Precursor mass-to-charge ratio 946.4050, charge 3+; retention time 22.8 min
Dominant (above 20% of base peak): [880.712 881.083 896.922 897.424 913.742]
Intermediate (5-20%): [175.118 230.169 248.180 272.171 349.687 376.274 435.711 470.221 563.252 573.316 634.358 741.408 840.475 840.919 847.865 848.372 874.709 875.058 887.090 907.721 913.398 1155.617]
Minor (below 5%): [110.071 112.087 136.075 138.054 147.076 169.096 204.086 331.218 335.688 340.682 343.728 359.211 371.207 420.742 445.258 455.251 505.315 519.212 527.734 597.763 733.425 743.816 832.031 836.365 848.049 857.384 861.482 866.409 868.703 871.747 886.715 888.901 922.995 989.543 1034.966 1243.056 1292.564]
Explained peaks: 175.118 = y1, 331.218 = y2, 349.687 = y5^2, 435.711 = y7^2, 519.212 = y8^2, 445.258 = b2, 573.316 = b3, 741.408 = b5, 840.475 = b6, 1155.617 = b9, 340.682 = y5-H2O^2, 470.221 = y8-H3PO4^2, 527.734 = y9-H3PO4^2, 563.252 = y10-H3PO4^2, 913.742 = precursor-H3PO4^3, 110.071 = immonium H, 112.087 = immonium R-NH3, 136.075 = immonium Y, 230.169 = tag ion
Candidate: (+229.16)-NTQPAVSVEYES(+79.97)ADS(+79.97)GDETHRR, 70% / (+229.16)-NTQPAVS(+79.97)VEYESADS(+79.97)GDETHRR, 15% / (+229.16)-NTQPAVSVEY(+79.97)ESADS(+79.97)GDETHRR, 10%
The doubt is over which residue is modified.
Measured neutral mass: 2836.193 Da

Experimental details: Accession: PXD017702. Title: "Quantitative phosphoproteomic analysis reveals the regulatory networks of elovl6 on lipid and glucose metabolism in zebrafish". Origin (species): Danio rerio. The sample: material: liver; extract: IMAC phosphopeptide enrichment; tmt mix: wild type and elovl6 knockout livers. The enzyme used for digestion was trypsin. Spectra were acquired by HCD fragmentation; the instrument was Q Exactive Plus.